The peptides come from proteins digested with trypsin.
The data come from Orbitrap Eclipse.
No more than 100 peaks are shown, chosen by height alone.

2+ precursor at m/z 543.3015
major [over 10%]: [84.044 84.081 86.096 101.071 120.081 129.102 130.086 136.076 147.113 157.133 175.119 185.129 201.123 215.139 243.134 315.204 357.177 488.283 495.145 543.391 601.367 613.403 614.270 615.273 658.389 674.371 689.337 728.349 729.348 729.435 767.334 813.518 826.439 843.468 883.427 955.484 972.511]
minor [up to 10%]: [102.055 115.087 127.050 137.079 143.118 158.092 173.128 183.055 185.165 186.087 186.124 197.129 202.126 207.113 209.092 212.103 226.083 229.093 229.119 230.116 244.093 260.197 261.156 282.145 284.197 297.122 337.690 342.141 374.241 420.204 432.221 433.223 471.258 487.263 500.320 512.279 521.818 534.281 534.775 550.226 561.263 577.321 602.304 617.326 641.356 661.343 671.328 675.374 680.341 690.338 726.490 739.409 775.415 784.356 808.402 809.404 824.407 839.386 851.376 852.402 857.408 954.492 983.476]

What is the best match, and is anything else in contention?
IENAGLNNLK
Chance of being right: 99%

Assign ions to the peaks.
84.04 Imm-E-H2O; 84.08 Imm-K-NH3; 86.10 Imm-L/I; 102.06 Imm-E; 129.10 y1-H2O; 130.09 y1-NH3; 147.11 y1; 158.09 int NA-CO; 186.09 int NA; 215.14 a2; 226.08 int EN-H2O; 229.09 int NN; 243.13 b2; 244.09 int EN; 260.20 y2; 357.18 b3; 374.24 y3; 471.26 y4-NH3; 488.28 y4; 601.37 y5; 658.39 y6; 808.40 b8-H2O; 826.44 y8-NH3; 843.47 y8; 954.49 y9-H2O; 955.48 y9-NH3; 972.51 y9

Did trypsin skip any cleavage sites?
Zero.

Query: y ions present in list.
y1, y2, y3, y4, y5, y6, y8 and y9.